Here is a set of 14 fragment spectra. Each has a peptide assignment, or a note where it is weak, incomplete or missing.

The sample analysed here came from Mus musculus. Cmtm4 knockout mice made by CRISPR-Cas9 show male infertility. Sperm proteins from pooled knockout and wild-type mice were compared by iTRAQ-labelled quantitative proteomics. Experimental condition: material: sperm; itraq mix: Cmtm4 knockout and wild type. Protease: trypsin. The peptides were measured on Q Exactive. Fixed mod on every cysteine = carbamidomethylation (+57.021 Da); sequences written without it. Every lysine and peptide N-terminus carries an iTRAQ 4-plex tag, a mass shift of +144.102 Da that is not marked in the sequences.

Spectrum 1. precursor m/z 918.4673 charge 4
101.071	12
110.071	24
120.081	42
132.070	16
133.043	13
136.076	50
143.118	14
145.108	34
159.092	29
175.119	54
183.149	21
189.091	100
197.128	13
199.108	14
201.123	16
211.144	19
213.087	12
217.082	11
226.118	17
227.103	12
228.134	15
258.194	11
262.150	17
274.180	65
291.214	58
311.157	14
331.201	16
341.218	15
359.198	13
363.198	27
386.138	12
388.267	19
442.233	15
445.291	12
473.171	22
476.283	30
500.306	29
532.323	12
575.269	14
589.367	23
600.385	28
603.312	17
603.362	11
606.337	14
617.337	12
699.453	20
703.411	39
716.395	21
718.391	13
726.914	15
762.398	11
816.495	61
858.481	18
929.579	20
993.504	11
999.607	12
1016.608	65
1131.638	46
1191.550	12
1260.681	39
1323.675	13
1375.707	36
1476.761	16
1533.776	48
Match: VVSIGVPVSELLDDPCGPAGSLTSVEFCGGTHLR picked at isotope +1 (prob. 0.55)
Peak annotations: y1 at 175.119, b5 at 600.385, b6 at 699.453, immonium H at 110.071, immonium F at 120.081, immonium C(cam) at 133.043, tag ion at 145.108

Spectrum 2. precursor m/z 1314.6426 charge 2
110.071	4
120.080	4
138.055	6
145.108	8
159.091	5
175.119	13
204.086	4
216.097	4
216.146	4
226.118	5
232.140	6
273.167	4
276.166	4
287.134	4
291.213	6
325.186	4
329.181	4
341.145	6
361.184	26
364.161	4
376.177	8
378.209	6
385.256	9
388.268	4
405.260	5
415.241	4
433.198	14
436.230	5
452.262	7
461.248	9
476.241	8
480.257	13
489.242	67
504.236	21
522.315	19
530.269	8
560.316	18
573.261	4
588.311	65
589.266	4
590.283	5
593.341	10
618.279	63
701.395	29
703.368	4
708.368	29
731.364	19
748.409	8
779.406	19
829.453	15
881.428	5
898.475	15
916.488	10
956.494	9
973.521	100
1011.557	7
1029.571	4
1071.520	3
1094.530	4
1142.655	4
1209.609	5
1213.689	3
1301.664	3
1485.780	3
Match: ACGANLPENFSISQIFSQAMAAR picked at isotope +1 (prob. 0.85)
Calculated mass: 2626.2754 Da
Intensity explained: 22%
Backbone bonds with an ion: 9 of 22
From protein: Bifunctional epoxide hydrolase 2 (Ephx2, P34914)
Order taken from the database: P7-I12, S13-I15, F16-A22
Peak annotations: y1 at 175.119, y8 at 881.428, y11 at 1209.609, b1 at 216.146, b2 at 376.177, b3 at 433.198, b4 at 504.236, b5 at 618.279, b6 at 731.364, a4 at 476.241, a5 at 590.283, a6 at 703.368, immonium F at 120.080, tag ion at 145.108

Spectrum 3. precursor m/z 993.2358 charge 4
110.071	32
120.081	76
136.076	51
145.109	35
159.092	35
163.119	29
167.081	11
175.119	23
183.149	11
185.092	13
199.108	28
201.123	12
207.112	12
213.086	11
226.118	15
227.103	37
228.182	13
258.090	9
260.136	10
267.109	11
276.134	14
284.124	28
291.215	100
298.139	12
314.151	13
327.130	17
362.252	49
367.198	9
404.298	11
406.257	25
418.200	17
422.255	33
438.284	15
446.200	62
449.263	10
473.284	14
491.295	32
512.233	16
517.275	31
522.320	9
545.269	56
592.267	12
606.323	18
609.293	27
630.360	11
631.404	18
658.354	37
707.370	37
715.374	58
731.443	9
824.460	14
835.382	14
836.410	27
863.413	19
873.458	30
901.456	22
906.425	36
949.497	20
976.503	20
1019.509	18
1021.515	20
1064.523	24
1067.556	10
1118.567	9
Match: N(deam)GEVLGWPENQWRPPLPDNYPEGIDLETDEAK picked at isotope +2 (prob. 0.90)
Calculated mass: 3966.9156 Da
Intensity explained: 58%
Backbone bonds with an ion: 14 of 31
Order taken from the database: G2-E3, P8-I24
Peak annotations: y1 at 291.215, y2 at 362.252, y3 at 491.295, y4 at 606.323, y5 at 707.370, y6 at 836.410, y7 at 949.497, y8 at 1064.523, b1 at 260.136, b3 at 446.200, b4 at 545.269, b5 at 658.354, b6 at 715.374, b7 at 901.456, y3-H2O at 473.284, a4 at 517.275, a5 at 630.360, a7 at 873.458, internal PD-CO at 185.092, internal PE-CO at 199.108, internal PD at 213.086, internal PE at 227.103, internal PEG at 284.124, internal PDN at 327.130, internal PEGID at 512.233, immonium Y at 136.076, immonium W at 159.092, tag ion at 145.109

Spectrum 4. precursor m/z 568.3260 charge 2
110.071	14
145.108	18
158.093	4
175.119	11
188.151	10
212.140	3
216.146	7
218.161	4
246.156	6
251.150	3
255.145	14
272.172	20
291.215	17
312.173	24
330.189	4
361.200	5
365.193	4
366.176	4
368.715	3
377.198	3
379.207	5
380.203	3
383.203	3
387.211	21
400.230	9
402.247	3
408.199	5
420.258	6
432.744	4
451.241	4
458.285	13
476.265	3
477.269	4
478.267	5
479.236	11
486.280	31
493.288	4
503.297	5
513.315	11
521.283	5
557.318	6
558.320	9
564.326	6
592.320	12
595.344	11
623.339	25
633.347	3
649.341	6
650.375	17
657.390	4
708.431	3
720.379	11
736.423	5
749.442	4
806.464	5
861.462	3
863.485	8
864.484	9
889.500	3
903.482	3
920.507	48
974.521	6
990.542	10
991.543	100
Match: AGGGVHIQPR (prob. 0.99)
Calculated mass: 1134.6380 Da
Intensity explained: 57%
Backbone bonds with an ion: 9 of 9
From protein: NADH dehydrogenase [ubiquinone] 1 beta subcomplex subunit 2, mitochondrial (Ndufb2, Q9CPU2)
Order taken from the database: none
Peak annotations: y1 at 175.119, y2 at 272.172, y3 at 400.230, y4 at 513.315, y5 at 650.375, y6 at 749.442, y7 at 806.464, y8 at 863.485, y9 at 920.507, b1 at 216.146, b3 at 330.189, b4 at 387.211, b5 at 486.280, b6 at 623.339, b6++ at 312.173, b7 at 736.423, b7++ at 368.715, b8 at 864.484, b8++ at 432.744, y1-NH3 at 158.093, y2-NH3 at 255.145, y3-NH3 at 383.203, y5-NH3 at 633.347, y9-NH3 at 903.482, a1 at 188.151, a5 at 458.285, a6 at 595.344, a7 at 708.431, internal HI at 251.150, internal HIQ at 379.207, internal HIQP at 476.265, immonium H at 110.071, tag ion at 145.108

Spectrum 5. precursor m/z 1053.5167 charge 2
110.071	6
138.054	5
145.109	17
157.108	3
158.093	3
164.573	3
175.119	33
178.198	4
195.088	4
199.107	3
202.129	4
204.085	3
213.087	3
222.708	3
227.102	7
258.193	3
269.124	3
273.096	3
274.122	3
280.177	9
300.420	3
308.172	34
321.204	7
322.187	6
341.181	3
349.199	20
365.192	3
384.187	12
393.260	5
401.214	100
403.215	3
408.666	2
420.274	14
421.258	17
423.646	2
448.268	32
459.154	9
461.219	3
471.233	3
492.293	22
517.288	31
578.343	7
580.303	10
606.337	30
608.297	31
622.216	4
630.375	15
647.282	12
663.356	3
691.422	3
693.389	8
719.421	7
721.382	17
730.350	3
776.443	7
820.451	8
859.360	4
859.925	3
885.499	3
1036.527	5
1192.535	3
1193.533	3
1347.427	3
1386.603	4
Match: YIANLGHGLYPDMDPER picked at isotope +1 (prob. 0.99)
Calculated mass: 2104.0170 Da
Intensity explained: 58%
Backbone bonds with an ion: 11 of 16
From protein: Uroporphyrinogen decarboxylase (Urod, P70697)
Order taken from the database: G8-Y10, P11-D12, M13-D14, P15-E16
Peak annotations: y1 at 175.119, y3 at 401.214, y5 at 647.282, y7 at 859.360, y10 at 1192.535, y12 at 1386.603, b1 at 308.172, b2 at 421.258, b3 at 492.293, b4 at 606.337, b5 at 719.421, b6 at 776.443, y1-H2O at 157.108, y1-NH3 at 158.093, y3-NH3 at 384.187, b11-H2O++ at 663.356, a1 at 280.177, a2 at 393.260, a4 at 578.343, a5 at 691.422, internal GH at 195.088, internal PE-CO at 199.107, internal PD at 213.087, internal PE at 227.102, internal LGHG at 365.192, internal PDMD at 459.154, internal HGLY at 471.233, immonium H at 110.071, tag ion at 145.109, y10 isotope at 1193.533

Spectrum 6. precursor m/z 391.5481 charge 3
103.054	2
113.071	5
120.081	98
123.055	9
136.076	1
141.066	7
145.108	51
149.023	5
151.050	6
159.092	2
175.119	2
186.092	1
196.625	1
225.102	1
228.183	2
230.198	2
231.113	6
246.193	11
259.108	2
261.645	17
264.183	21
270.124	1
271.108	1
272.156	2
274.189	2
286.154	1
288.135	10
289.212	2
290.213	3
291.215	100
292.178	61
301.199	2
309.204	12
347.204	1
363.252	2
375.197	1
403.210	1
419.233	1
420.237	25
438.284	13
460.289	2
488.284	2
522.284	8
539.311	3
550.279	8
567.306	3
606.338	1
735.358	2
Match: FQFN(-nh3)AFK (prob. 0.60)
Peak annotations: y1 at 291.215, y2 at 438.284, y4 at 606.338, b1 at 292.178, b2 at 420.237, b3 at 567.306, b5 at 735.358, y1-NH3 at 274.189, b2-NH3 at 403.210, b3-NH3 at 550.279, a1 at 264.183, a3 at 539.311, immonium F at 120.081, tag ion at 145.108

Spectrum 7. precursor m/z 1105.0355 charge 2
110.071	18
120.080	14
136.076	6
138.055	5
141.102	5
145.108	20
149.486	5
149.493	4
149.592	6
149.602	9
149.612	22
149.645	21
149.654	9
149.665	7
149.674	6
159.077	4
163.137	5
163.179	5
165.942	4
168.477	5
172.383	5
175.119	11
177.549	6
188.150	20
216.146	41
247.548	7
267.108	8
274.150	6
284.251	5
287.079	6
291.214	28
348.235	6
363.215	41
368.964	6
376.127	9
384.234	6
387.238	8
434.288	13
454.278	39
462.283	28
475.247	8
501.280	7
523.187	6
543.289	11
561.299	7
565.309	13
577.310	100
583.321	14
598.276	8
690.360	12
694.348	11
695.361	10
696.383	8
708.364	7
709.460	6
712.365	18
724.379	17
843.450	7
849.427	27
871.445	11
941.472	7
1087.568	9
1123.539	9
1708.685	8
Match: AFVDFFSQCLHEEYK picked at isotope +1 (prob. 0.98)
Calculated mass: 2207.0601 Da
Intensity explained: 62%
Backbone bonds with an ion: 11 of 14
From protein: Very-long-chain 3-oxoacyl-CoA reductase (Hsd17b12, O70503)
Order taken from the database: S7-L10
Peak annotations: y1 at 291.214, y2 at 454.278, y3 at 583.321, y4 at 712.365, y5 at 849.427, b1 at 216.146, b2 at 363.215, b3 at 462.283, b4 at 577.310, b5 at 724.379, b6 at 871.445, y3-H2O at 565.309, y4-H2O at 694.348, a1 at 188.150, a3 at 434.288, a5 at 696.383, a6 at 843.450, internal HE at 267.108, internal SQC at 376.127, immonium H at 110.071, immonium F at 120.080, immonium Y at 136.076, tag ion at 145.108

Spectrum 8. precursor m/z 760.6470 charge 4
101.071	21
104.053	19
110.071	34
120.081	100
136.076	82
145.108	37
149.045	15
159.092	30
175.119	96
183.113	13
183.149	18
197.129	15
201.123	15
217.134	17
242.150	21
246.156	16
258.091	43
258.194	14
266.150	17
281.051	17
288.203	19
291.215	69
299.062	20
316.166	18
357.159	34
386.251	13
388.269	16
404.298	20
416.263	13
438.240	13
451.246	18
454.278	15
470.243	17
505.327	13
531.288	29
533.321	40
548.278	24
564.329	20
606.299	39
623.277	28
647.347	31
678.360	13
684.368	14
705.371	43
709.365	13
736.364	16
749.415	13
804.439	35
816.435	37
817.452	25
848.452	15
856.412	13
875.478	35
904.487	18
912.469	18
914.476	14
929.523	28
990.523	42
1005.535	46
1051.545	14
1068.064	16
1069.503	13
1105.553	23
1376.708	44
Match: QGEFVVAMGSPFALQNTITSGIVSSAQR (prob. 0.90)
Calculated mass: 3038.5617 Da
Intensity explained: 35%
Backbone bonds with an ion: 10 of 27
From protein: Serine protease HTRA2, mitochondrial (Htra2, Q9JIY5)
Order taken from the database: Q1-F4, M8-I18, G21-I22, S24-Q27
Peak annotations: y1 at 175.119, y5 at 548.278, y6 at 647.347, y8 at 817.452, y9 at 904.487, y10 at 1005.535, b4 at 606.299, b5 at 705.371, b6 at 804.439, b7 at 875.478, internal PFA at 316.166, immonium Q at 101.071, immonium M at 104.053, immonium F at 120.081, tag ion at 145.108

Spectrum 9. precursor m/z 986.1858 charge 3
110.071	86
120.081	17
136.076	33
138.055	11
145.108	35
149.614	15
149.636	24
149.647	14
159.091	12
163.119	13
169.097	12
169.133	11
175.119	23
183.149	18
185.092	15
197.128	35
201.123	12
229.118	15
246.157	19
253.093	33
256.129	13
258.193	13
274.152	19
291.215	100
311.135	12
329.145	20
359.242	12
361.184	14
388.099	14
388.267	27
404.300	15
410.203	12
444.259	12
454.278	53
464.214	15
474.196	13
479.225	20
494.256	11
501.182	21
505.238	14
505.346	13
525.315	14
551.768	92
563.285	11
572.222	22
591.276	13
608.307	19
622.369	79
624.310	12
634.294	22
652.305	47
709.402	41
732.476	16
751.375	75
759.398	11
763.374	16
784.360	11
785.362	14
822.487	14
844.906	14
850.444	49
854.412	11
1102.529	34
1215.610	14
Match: TDGSFVVHDIPSGSYVVEVISPAYK picked at isotope +2 (prob. 0.99)
Calculated mass: 2953.5317 Da
Intensity explained: 68%
Backbone bonds with an ion: 15 of 24
From protein: Endoplasmic reticulum membrane protein complex subunit 7 (Emc7, Q9EP72)
Order taken from the database: G3-S4, P11-V19
Peak annotations: y1 at 291.215, y2 at 454.278, y3 at 525.315, y4 at 622.369, y5 at 709.402, y6 at 822.487, b1 at 246.157, b2 at 361.184, b4 at 505.238, b5 at 652.305, b6 at 751.375, b7 at 850.444, b8++ at 494.256, b9 at 1102.529, b9++ at 551.768, b10 at 1215.610, b10++ at 608.307, b5-H2O at 634.294, b14-H2O++ at 763.374, b15-H2O++ at 844.906, a5 at 624.310, internal PA at 169.097, internal PS at 185.092, internal IS at 201.123, internal DI at 229.118, internal HD at 253.093, internal SPA at 256.129, internal PSGS at 329.145, internal PSGSYV at 591.276, immonium H at 110.071, immonium F at 120.081, immonium Y at 136.076, tag ion at 145.108

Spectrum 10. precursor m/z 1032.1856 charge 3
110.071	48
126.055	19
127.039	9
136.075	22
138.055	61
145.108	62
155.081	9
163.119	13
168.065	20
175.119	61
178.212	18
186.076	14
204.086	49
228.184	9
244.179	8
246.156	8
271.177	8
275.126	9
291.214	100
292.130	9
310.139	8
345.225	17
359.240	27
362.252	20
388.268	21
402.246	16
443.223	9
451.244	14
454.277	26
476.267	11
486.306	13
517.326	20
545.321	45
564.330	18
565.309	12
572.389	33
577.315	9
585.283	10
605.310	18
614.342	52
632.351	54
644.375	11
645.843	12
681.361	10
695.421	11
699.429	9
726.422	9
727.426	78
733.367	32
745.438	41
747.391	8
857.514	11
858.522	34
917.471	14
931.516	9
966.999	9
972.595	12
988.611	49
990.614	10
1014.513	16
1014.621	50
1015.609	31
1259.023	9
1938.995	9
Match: VTMEQLATVHHEMGHVQYYLQYK picked at isotope +1 (prob. 0.75) / VTMEQLATVHHEMGHVQ(deam)YYLQYK (prob. 0.10)
From protein: Angiotensin-converting enzyme (Ace, P09470)
Peak annotations, assuming the first: y1 at 291.214, y2 at 454.277, y4 at 695.421, b1 at 244.179, b2 at 345.225, b3 at 476.267, b4 at 605.310, b5 at 733.367, y3-H2O at 564.330, y3-NH3 at 565.309, a4 at 577.315, immonium H at 110.071, immonium Y at 136.075, tag ion at 145.108

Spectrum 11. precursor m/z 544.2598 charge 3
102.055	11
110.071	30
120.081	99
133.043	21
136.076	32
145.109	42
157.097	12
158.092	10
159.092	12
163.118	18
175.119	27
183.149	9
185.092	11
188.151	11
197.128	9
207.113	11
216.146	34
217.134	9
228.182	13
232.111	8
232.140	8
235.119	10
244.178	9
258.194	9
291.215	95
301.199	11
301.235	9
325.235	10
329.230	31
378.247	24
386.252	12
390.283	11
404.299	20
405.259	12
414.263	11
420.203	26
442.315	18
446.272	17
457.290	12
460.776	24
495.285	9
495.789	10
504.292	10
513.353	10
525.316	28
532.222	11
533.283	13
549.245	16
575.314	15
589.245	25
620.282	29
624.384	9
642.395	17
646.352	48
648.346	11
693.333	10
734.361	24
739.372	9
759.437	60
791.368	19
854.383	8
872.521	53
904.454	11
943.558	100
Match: IQFN(deam)ESFAEMNR (prob. 0.90)
Calculated mass: 1629.7579 Da
Intensity explained: 23%
Backbone bonds with an ion: 8 of 11
From protein: Cytochrome c oxidase subunit 4 isoform 1, mitochondrial (Cox4i1, P19783)
Order taken from the database: F3-N4, S6-F7, M10-N11
Peak annotations: y1 at 175.119, y3 at 420.203, y4 at 549.245, y5 at 620.282, y7 at 854.383, b1 at 258.194, b2 at 386.252, b4 at 648.346, y1-NH3 at 158.092, y4-NH3 at 532.222, immonium E at 102.055, immonium F at 120.081, tag ion at 145.109

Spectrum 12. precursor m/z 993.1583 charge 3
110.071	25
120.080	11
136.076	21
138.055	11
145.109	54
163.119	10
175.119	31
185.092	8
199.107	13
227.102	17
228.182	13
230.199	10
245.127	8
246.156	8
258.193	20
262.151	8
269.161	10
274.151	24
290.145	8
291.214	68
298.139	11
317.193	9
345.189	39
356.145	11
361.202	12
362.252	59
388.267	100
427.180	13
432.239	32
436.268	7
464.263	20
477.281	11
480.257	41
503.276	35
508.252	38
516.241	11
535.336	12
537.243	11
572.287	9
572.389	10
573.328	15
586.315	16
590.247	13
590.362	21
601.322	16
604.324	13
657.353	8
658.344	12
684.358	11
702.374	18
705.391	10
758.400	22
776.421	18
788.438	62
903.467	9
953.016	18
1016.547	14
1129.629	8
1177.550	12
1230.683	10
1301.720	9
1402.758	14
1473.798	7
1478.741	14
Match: ATFHTPFSQLGQSPEACSSYTFPK picked at isotope +1 (prob. 0.85)
Calculated mass: 2975.4367 Da
Intensity explained: 33%
Backbone bonds with an ion: 7 of 23
From protein: Enoyl-CoA delta isomerase 2 (Eci2, Q9WUR2)
Order taken from the database: A1-T2, P6-T21
Peak annotations: y1 at 291.214, y2 at 388.267, y3 at 535.336, b2 at 317.193, b3 at 464.263, b4 at 601.322, b5 at 702.374, b5-H2O at 684.358, b9-H2O++ at 572.287, a3 at 436.268, a4 at 573.328, internal PEA at 298.139, immonium H at 110.071, immonium F at 120.080, immonium Y at 136.076, tag ion at 145.109

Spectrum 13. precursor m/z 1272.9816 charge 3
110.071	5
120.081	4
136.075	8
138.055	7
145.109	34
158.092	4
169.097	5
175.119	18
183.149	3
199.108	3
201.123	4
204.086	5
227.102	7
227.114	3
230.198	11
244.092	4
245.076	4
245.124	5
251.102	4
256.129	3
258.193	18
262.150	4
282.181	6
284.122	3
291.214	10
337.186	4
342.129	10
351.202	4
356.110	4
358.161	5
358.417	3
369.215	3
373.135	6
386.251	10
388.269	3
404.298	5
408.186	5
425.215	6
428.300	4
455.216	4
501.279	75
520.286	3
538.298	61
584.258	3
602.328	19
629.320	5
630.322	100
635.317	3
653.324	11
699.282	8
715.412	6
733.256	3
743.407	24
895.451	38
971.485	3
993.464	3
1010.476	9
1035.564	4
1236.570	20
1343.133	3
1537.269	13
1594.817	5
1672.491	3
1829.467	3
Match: IQDEIPALSVSRPQTGLSFLGPEPEDLEDLYSR picked at isotope +1 (prob. 0.85) / IQDEIPALSVSRPQ(deam)TGLSFLGPEPEDLEDLYSR (prob. 0.05)
Calculated mass: 3814.9387 Da
Intensity explained: 86%
Backbone bonds with an ion: 13 of 32
From protein: 26S proteasome regulatory subunit 6B (Psmc4, P54775)
Order taken from the database: P6-E23, P24-E25, L27-E28
Peak annotations, assuming the first: y1 at 175.119, y2 at 262.150, y3 at 425.215, y4 at 538.298, y5 at 653.324, y7 at 895.451, y8 at 1010.476, y10 at 1236.570, y28++ at 1537.269, b1 at 258.193, b2 at 386.251, b3 at 501.279, b4 at 630.322, b5 at 743.407, y1-NH3 at 158.092, y2-NH3 at 245.124, y3-NH3 at 408.186, y4-H2O at 520.286, y5-H2O at 635.317, a1 at 230.198, a4 at 602.328, a5 at 715.412, internal PA at 169.097, internal PE-CO at 199.108, internal LS at 201.123, internal PE at 227.102, internal QD at 244.092, internal DE at 245.076, internal YS at 251.102, internal IPA at 282.181, internal GPE at 284.122, internal PED at 342.129, internal DEI at 358.161, internal PALS at 369.215, internal QDE at 373.135, internal DEIP at 455.216, internal PEDLE at 584.258, internal PEDLED at 699.282, immonium F at 120.081, immonium Y at 136.075, tag ion at 145.109

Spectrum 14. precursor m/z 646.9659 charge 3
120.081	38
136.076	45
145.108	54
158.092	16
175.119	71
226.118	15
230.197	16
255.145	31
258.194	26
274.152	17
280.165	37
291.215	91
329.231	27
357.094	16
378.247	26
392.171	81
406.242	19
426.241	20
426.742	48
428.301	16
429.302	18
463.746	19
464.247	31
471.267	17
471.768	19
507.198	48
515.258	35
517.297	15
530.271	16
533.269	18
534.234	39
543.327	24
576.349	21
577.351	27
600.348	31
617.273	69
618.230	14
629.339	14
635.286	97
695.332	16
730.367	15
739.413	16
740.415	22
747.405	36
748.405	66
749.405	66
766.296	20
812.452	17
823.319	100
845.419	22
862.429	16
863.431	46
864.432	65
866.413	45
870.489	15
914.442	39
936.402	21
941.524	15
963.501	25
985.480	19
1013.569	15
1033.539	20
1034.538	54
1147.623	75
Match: EMETPLSALGMQN(deam)GCR (prob. 0.99)
Calculated mass: 1937.8767 Da
Intensity explained: 34%
Backbone bonds with an ion: 10 of 15
From protein: BAG family molecular chaperone regulator 1 (Bag1, Q60739)
Order taken from the database: M2-E3, P5-L6, S7-A8, M11-Q12, G14-C15
Peak annotations: y1 at 175.119, y3 at 392.171, y4 at 507.198, y6 at 766.296, y7 at 823.319, y8 at 936.402, b1 at 274.152, b3 at 534.234, b4 at 635.286, b6 at 845.419, y1-NH3 at 158.092, y5-NH3 at 618.230, b4-H2O at 617.273, b7-H2O at 914.442, b8-H2O at 985.480, tag ion at 145.108